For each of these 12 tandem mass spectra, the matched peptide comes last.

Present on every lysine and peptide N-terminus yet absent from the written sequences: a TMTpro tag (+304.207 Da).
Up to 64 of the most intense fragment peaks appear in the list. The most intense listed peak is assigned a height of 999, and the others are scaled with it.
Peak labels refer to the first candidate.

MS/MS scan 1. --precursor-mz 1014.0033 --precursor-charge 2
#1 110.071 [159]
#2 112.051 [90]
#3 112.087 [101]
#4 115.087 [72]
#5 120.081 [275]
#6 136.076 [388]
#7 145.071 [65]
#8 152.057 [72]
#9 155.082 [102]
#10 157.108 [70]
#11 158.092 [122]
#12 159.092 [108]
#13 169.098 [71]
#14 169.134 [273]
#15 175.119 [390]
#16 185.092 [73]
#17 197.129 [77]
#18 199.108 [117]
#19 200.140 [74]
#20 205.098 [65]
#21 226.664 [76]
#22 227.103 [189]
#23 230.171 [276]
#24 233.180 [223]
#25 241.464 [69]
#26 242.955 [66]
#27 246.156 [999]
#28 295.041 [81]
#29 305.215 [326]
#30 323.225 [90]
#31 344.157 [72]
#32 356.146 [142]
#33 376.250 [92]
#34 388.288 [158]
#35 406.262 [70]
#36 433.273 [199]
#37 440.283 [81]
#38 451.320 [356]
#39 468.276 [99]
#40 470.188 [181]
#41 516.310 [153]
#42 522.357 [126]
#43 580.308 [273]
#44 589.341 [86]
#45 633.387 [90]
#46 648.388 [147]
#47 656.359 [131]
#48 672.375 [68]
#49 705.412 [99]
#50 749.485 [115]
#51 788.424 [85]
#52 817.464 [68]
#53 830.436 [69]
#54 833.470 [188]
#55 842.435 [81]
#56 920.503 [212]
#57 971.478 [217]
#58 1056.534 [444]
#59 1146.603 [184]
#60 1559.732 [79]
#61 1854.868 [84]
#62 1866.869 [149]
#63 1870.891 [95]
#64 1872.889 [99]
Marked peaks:
m/z 112.087: imm R-NH3
m/z 136.076: imm Y
m/z 157.108: y1-H2O
m/z 158.092: y1-NH3
m/z 159.092: imm W
m/z 175.119: y1
m/z 246.156: y2
m/z 305.215: cleaved tag
m/z 344.157: y3-NH3
m/z 356.146: int(EPE)
m/z 440.283: a1
m/z 468.276: b1
m/z 470.188: int(PEEN)
m/z 656.359: b3
m/z 830.436: y7
m/z 842.435: b4
m/z 971.478: b5
m/z 1056.534: y9
m/z 1559.732: y13
Suggested sequence: YSTWEPEENILDAR 99%
Mods: only the fixed ones | Calculated monoisotopic mass: 2025.9968 Da

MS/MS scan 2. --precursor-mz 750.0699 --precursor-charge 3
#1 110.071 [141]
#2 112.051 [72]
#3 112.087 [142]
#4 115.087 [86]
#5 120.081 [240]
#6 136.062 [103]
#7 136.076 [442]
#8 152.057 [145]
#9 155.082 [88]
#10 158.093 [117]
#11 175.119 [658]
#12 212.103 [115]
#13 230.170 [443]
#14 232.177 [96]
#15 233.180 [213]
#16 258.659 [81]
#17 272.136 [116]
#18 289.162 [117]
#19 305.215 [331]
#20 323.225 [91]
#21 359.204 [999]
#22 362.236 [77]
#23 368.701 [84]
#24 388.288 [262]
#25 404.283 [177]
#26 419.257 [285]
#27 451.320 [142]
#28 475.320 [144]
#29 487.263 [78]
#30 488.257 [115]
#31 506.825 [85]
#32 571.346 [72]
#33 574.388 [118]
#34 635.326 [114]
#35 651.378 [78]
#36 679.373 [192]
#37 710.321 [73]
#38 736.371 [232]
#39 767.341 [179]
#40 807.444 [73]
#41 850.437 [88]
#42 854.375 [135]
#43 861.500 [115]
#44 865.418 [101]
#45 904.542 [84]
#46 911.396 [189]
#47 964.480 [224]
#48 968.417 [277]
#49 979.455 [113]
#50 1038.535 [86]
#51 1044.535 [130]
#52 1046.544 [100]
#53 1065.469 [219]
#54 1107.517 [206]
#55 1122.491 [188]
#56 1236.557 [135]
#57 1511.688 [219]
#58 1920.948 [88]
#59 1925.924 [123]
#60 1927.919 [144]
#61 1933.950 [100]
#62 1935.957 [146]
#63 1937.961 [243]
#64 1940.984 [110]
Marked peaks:
m/z 112.087: imm R-NH3
m/z 120.081: imm F
m/z 158.093: y1-NH3
m/z 175.119: y1
m/z 272.136: y2-NH3
m/z 289.162: y2
m/z 305.215: cleaved tag
m/z 488.257: y4
m/z 506.825: b3 2+
m/z 571.346: b4 2+
m/z 635.326: y5
m/z 736.371: y6
m/z 807.444: b8 2+
m/z 865.418: y7
m/z 979.455: y8
m/z 1107.517: y9
m/z 1236.557: y10
m/z 1511.688: y12
Suggested sequence: KFQEQNETFQANR 99%
Mods: only the fixed ones | Calculated monoisotopic mass: 2247.1893 Da

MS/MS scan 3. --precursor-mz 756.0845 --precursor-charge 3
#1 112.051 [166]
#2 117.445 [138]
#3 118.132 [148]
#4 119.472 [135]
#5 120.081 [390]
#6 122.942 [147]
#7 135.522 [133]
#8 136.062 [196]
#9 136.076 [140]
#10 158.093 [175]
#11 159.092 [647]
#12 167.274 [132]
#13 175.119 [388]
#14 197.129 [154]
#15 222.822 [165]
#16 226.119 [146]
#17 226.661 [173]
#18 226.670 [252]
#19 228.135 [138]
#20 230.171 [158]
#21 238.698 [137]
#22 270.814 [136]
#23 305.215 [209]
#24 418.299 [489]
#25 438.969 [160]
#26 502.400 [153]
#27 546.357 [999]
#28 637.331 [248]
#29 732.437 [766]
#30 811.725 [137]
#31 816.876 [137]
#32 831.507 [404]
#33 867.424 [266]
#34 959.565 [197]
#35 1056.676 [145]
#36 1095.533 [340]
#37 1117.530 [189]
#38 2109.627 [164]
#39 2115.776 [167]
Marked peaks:
m/z 136.076: imm Y
m/z 158.093: y1-NH3
m/z 159.092: imm W
m/z 175.119: y1
m/z 228.135: int(VQ)
m/z 305.215: cleaved tag
m/z 418.299: b1
m/z 546.357: b2
m/z 637.331: y5
m/z 732.437: b3
m/z 831.507: b4
m/z 867.424: y7
m/z 959.565: b5
m/z 1095.533: y9
Suggested sequence: LQWVQLVDLTEIYGER 99%
Mods: only the fixed ones | Calculated monoisotopic mass: 2265.2330 Da

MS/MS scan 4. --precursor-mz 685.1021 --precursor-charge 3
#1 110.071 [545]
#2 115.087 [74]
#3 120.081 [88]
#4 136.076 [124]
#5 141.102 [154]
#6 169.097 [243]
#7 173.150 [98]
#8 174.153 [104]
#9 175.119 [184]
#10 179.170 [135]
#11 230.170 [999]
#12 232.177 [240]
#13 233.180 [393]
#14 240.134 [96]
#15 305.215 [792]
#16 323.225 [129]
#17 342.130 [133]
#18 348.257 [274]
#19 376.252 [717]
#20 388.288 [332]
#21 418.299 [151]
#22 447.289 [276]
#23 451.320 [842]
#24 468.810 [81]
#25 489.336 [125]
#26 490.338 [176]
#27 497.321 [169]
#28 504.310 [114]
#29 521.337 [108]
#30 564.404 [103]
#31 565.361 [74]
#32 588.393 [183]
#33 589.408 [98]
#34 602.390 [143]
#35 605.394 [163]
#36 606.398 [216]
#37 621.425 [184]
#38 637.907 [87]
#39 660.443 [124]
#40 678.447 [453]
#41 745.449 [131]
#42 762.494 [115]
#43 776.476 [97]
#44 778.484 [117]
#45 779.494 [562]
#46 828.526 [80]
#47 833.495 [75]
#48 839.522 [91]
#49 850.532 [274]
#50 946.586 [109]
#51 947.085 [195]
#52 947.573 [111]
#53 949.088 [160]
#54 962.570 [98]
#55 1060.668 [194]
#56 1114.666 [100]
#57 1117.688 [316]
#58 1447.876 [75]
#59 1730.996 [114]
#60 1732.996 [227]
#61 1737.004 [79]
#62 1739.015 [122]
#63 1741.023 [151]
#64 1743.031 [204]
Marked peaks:
m/z 305.215: cleaved tag
m/z 348.257: a1
m/z 376.252: b1
m/z 447.289: b2
m/z 451.320: y1
m/z 468.810: b4 2+
m/z 497.321: b5 2+
m/z 504.310: b3
m/z 564.404: y2
m/z 602.390: b7 2+
m/z 621.425: y3
m/z 637.907: b8 2+
m/z 678.447: y4
m/z 745.449: b11 2+
m/z 779.494: y5
m/z 839.522: y12 2+
m/z 850.532: y6
m/z 946.586: y7-NH3
m/z 1060.668: y8
m/z 1117.688: y9
Suggested sequence: AAGKGPLATGGIK 99%
Mods: only the fixed ones | Calculated monoisotopic mass: 2052.2877 Da

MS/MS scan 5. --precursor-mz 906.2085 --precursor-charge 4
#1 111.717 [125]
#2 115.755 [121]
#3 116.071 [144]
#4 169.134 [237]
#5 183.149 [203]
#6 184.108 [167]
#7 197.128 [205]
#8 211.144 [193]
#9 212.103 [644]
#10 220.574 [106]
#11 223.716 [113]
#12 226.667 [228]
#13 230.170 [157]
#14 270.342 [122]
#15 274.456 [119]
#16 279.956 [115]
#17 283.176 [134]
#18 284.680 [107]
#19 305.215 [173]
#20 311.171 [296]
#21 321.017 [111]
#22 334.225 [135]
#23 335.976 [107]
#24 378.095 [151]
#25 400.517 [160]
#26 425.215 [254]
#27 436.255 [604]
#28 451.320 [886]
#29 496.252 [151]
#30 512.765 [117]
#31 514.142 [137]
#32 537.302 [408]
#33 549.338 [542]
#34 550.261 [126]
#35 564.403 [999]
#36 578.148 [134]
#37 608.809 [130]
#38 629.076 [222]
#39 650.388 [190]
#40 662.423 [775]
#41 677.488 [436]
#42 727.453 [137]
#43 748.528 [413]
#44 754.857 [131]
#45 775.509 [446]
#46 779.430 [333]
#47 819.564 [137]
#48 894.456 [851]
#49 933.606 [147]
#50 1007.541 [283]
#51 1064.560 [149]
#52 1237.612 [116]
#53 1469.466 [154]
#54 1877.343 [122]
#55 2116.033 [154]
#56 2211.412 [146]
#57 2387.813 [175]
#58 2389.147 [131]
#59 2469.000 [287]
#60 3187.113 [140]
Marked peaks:
m/z 305.215: cleaved tag
m/z 311.171: int(PNV)
m/z 378.095: int(M(+15.99)DD)
m/z 425.215: int(PNVN)
m/z 451.320: y1
m/z 496.252: int(PNVNA)
m/z 537.302: b2
m/z 564.403: y2
m/z 650.388: b3
m/z 677.488: y3
m/z 727.453: y11 2+
m/z 748.528: y4
m/z 779.430: b4
m/z 819.564: y5
m/z 894.456: b5
m/z 933.606: y6
m/z 1007.541: b6
m/z 1064.560: b7
Suggested sequence: TMLEDLGM(+15.99)DDEGDDDPVPLPNVNAAILK 90%
Mods: oxidation on M8 | Calculated monoisotopic mass: 3620.8087 Da

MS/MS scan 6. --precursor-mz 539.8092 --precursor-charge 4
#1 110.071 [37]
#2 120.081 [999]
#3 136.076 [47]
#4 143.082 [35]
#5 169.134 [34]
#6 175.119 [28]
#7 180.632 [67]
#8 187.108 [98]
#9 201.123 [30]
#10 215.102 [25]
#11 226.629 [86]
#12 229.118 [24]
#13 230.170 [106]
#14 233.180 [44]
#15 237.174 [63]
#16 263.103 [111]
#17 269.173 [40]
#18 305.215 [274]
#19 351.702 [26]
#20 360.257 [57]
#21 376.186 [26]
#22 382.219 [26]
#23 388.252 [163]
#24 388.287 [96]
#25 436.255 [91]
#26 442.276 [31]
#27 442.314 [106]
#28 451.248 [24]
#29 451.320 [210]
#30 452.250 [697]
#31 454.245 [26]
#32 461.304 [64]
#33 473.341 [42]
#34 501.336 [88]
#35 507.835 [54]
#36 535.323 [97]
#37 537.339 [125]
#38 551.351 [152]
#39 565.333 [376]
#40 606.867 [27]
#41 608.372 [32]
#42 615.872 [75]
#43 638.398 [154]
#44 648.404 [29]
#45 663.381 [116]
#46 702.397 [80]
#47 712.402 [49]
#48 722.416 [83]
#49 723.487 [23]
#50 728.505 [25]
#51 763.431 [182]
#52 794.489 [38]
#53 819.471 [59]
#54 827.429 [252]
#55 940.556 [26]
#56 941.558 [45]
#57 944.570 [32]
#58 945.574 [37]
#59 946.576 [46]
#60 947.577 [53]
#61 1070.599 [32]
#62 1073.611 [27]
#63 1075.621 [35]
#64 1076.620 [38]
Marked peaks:
m/z 120.081: imm F
m/z 187.108: int(DV-CO)
m/z 201.123: int(VE-CO)
m/z 215.102: int(DV)
m/z 229.118: int(VE)
m/z 263.103: int(FD)
m/z 305.215: cleaved tag
m/z 376.186: int(IFD)
m/z 442.314: y2 2+
m/z 451.320: y1
m/z 452.250: b1
m/z 501.336: b2-CH4SO
m/z 507.835: y3 2+
m/z 537.339: a2
m/z 551.351: y4 2+
m/z 565.333: b2
m/z 606.867: y5-H2O 2+
m/z 615.872: y5 2+
m/z 648.404: b3-CH4SO
m/z 712.402: b3
m/z 763.431: b4-CH4SO
m/z 827.429: b4
Suggested sequence: M(+15.99)IFDVESMKK 99%
Mods: oxidation on M1 | Calculated monoisotopic mass: 2155.2203 Da

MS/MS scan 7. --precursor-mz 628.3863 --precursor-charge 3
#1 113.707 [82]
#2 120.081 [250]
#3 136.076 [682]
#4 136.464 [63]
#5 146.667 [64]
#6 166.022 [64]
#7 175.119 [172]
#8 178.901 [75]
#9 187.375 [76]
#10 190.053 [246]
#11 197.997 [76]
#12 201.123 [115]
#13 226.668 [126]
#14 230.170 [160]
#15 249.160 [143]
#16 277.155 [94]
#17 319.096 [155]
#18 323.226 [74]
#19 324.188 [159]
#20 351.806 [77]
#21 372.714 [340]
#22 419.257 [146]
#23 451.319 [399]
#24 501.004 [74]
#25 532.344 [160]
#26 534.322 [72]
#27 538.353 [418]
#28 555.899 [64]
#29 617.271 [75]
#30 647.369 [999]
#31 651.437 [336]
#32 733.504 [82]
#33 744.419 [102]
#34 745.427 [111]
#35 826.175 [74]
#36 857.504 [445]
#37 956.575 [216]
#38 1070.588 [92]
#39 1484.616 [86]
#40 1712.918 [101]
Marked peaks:
m/z 136.076: imm Y
m/z 201.123: int(LS)
m/z 249.160: int(YL-CO)
m/z 277.155: int(YL)
m/z 419.257: b1
m/z 451.319: y1
m/z 532.344: b2
m/z 538.353: y2
m/z 647.369: b3
m/z 651.437: y3
m/z 744.419: b4
m/z 857.504: b5
m/z 956.575: b6
Suggested sequence: NLDPLVYLLSK 99%
Mods: only the fixed ones | Calculated monoisotopic mass: 1882.1425 Da

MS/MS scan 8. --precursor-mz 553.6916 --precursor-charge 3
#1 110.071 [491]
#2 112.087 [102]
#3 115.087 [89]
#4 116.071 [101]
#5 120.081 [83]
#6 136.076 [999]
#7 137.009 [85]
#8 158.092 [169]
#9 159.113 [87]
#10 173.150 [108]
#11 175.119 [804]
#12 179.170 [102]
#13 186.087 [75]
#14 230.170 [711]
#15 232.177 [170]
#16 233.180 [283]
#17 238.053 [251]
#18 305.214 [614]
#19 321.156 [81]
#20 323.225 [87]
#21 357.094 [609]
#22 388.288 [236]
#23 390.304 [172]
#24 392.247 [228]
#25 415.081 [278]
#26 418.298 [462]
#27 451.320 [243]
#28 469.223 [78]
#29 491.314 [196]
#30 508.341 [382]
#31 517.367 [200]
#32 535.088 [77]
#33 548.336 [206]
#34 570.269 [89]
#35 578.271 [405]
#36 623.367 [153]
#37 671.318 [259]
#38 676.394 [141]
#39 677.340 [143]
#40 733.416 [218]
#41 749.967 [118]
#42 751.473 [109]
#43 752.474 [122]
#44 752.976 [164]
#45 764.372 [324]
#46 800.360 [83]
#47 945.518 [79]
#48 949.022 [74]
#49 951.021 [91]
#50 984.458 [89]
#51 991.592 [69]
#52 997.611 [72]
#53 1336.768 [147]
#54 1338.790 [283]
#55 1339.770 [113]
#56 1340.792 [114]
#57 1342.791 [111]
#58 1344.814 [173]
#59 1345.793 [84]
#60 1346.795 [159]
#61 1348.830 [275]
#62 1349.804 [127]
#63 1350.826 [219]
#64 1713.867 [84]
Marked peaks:
m/z 305.214: cleaved tag
m/z 390.304: a1
m/z 418.298: b1
m/z 451.320: y1
m/z 491.314: y2-NH3
m/z 508.341: y2
m/z 517.367: b2
m/z 623.367: y3
Suggested sequence: LVSKDGK 90%
Mods: only the fixed ones | Calculated monoisotopic mass: 1658.0548 Da

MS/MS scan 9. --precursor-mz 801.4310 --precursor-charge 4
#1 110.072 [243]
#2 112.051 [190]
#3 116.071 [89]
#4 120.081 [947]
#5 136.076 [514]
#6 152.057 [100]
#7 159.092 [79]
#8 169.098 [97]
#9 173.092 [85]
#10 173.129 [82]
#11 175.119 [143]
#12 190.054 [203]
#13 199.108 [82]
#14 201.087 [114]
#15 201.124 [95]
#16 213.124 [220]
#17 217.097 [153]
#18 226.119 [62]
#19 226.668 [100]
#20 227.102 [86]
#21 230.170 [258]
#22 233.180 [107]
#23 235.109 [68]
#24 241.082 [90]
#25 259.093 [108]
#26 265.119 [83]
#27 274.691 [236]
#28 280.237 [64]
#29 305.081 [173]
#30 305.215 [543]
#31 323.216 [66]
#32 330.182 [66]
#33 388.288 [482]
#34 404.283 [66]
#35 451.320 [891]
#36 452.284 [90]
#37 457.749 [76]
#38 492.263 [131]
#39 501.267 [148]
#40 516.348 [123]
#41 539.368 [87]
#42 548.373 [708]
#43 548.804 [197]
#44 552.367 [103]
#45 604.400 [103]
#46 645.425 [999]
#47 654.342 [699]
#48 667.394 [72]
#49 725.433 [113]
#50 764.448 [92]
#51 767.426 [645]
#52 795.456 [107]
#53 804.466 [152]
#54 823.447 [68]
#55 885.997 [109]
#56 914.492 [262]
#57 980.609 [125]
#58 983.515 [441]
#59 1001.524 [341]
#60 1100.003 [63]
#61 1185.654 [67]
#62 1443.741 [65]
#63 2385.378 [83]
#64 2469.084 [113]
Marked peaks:
m/z 120.081: imm F
m/z 136.076: imm Y
m/z 173.092: int(AE-CO)
m/z 173.129: int(SL-CO)
m/z 201.087: int(AE)
m/z 201.124: int(SL)
m/z 217.097: int(FS-H2O)
m/z 235.109: int(FS)
m/z 241.082: int(EE-H2O)
m/z 259.093: int(EE)
m/z 274.691: y2 2+
m/z 305.215: cleaved tag
m/z 323.216: y3 2+
m/z 451.320: y1
m/z 452.284: b1
m/z 539.368: y4 2+
m/z 548.373: y2
m/z 645.425: y3
m/z 654.342: b3
m/z 725.433: y8-H2O 2+
m/z 767.426: b4
m/z 914.492: b5
m/z 983.515: b6-H2O
m/z 1001.524: b6
m/z 1185.654: b8
m/z 1443.741: b10
Suggested sequence: FSDLFSLAEEYEDSSTKPPK 99%
Mods: only the fixed ones | Calculated monoisotopic mass: 3201.6903 Da

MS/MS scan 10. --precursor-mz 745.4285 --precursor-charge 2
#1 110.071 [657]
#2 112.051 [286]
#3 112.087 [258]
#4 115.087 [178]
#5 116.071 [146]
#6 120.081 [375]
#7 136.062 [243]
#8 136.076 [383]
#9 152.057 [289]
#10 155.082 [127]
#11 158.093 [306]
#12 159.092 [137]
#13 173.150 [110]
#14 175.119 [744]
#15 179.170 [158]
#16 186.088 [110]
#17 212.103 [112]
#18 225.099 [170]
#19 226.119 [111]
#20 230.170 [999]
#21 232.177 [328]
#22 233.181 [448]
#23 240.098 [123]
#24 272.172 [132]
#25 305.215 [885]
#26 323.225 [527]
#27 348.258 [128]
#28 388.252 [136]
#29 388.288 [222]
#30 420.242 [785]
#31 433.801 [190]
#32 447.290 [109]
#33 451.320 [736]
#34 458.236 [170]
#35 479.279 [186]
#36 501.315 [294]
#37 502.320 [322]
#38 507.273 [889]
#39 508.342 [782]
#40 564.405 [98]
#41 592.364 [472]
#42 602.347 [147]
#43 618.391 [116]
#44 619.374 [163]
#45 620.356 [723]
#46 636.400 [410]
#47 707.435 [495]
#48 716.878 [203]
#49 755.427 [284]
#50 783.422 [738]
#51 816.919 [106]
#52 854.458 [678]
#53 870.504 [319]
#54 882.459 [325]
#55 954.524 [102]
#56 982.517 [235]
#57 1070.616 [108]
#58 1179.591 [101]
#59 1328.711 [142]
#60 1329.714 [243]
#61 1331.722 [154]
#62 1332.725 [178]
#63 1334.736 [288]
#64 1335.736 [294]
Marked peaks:
m/z 136.076: imm Y
m/z 158.093: int(QG-CO)
m/z 186.088: int(QG)
m/z 305.215: cleaved tag
m/z 420.242: b1
m/z 451.320: y1
m/z 479.279: a2
m/z 507.273: b2
m/z 508.342: y2
m/z 592.364: a3
m/z 602.347: b3-H2O
m/z 618.391: y3-H2O
m/z 619.374: y3-NH3
m/z 620.356: b3
m/z 636.400: y3
m/z 707.435: y4
m/z 755.427: a4
m/z 783.422: b4
m/z 854.458: b5
m/z 870.504: y5
m/z 954.524: a6
m/z 982.517: b6
m/z 1070.616: y7
Suggested sequence: DSLYAQGK 99%
Mods: only the fixed ones | Calculated monoisotopic mass: 1488.8433 Da

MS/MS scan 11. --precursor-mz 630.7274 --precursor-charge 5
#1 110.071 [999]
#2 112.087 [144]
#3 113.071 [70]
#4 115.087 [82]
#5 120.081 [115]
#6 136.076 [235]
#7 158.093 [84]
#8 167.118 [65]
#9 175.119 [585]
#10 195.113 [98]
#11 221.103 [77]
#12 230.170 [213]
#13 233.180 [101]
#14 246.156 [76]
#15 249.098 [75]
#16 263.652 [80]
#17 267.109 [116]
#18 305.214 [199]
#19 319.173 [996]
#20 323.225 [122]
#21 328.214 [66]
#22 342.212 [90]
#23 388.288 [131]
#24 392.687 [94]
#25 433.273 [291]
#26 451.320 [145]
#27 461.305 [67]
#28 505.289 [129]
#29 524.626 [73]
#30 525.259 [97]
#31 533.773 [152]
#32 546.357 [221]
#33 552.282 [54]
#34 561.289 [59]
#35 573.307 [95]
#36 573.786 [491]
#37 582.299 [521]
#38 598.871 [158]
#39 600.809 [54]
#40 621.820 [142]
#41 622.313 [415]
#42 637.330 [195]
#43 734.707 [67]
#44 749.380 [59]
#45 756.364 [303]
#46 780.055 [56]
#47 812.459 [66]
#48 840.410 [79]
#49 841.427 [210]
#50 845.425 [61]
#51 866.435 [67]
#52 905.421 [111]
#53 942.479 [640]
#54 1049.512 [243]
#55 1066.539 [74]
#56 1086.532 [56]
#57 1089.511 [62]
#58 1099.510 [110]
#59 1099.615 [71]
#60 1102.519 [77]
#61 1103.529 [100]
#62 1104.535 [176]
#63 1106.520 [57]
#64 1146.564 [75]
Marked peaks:
m/z 110.071: imm H
m/z 112.087: imm R-NH3
m/z 136.076: imm Y
m/z 158.093: y1-NH3
m/z 175.119: y1
m/z 305.214: cleaved tag
m/z 342.212: b3 2+
m/z 433.273: b1
m/z 524.626: y10 3+
m/z 546.357: b2
m/z 780.055: y16 3+
m/z 812.459: b4
Suggested sequence: QIHEHEQENELREQMSGYKR 90%
Mods: only the fixed ones | Calculated monoisotopic mass: 3148.5969 Da

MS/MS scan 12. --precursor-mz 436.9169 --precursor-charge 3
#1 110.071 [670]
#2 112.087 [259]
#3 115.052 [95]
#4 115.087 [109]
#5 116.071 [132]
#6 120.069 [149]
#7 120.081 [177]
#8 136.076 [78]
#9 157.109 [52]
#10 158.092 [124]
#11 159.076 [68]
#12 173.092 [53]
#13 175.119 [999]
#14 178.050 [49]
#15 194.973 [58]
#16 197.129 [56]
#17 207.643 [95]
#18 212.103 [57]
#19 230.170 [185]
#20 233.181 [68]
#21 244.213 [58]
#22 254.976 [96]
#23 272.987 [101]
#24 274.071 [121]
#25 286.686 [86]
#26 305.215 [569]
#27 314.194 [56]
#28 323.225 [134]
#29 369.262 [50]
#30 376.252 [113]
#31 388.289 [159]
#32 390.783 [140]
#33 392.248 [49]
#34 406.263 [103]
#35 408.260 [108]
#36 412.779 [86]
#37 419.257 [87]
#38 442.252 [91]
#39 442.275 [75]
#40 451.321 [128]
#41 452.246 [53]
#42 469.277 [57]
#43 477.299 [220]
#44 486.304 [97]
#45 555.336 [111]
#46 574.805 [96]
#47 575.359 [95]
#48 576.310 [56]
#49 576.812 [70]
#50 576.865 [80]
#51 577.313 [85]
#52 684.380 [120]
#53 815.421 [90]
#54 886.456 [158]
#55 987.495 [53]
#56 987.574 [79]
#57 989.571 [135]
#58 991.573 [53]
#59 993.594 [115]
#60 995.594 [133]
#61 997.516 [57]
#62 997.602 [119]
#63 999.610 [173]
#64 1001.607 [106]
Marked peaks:
m/z 112.087: imm R-NH3
m/z 157.109: y1-H2O
m/z 158.092: y1-NH3
m/z 175.119: y1
m/z 286.686: y4 2+
m/z 305.215: cleaved tag
m/z 314.194: y2-NH3
m/z 406.263: b1
m/z 442.252: y3-NH3
m/z 452.246: y7 2+
m/z 477.299: b2
m/z 555.336: y4-NH3
m/z 684.380: y5-NH3
m/z 815.421: y6-NH3
m/z 886.456: y7-NH3
Suggested sequence: TAMELQRR 98%
Mods: only the fixed ones | Calculated monoisotopic mass: 1307.7304 Da

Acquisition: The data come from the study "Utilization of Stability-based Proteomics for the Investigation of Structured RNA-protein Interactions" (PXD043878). This one is from Homo sapiens. LNCaP nuclear lysates treated with RNA ligands; SPROX, TPP or triple helix pulldown; iFASP digestion, TMT 16-plex labelling, offline C18 cleanup; LC-MS/MS on Orbitrap Exploris 480. Protease for the digest: trypsin. Spectra were recorded on Orbitrap Exploris 480 using HCD fragmentation.